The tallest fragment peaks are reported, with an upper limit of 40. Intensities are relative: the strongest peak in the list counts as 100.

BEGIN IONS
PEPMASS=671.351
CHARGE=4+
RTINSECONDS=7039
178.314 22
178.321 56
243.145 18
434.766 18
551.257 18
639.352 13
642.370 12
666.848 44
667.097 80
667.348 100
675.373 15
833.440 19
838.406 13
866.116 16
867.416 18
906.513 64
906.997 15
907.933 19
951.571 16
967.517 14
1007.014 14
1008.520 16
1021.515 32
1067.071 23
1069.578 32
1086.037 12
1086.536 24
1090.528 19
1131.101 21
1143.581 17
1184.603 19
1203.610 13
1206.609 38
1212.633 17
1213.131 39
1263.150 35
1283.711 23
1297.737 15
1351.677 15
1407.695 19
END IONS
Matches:
#1 ANGYQSLHTTLFGMHGVPIEIQIR (high)
Modifications: none; Molecular formula: C120H188N34O34S; Theoretical neutral mass: 2681.3748 Da; Intensity explained: 61%; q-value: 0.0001; Neutral mass: 2681.375 Da
Assigned peaks:
434.766	y(7)^2
551.257	c(5)
642.370	z(5)
666.848	prec-H2O^4
667.097	prec-NH3^4
667.348	prec-NH3^4 M+1
675.373	y(12)^2
838.406	c(15)^2
907.933	b(17)^2
951.571	z(8)
1021.515	c(19)^2
1067.071	z(19)^2
1086.037	c(20)^2
1086.536	c(20)^2 M+1
1090.528	c(10)
1131.101	z(20)^2
1203.610	c(11)
1206.609	c(22)^2
1212.633	z(21)^2
1213.131	z(21)^2 M+1
1263.150	c(23)^2
1407.695	c(13)

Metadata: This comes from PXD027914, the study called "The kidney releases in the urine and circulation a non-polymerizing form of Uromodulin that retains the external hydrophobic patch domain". The sample: organism: Homo sapiens; method: Orbitrap Fusion Lumos, trypsin digest, EThcD. Peptides were produced with trypsin as the protease. Fragmentation was carried out by EThcD.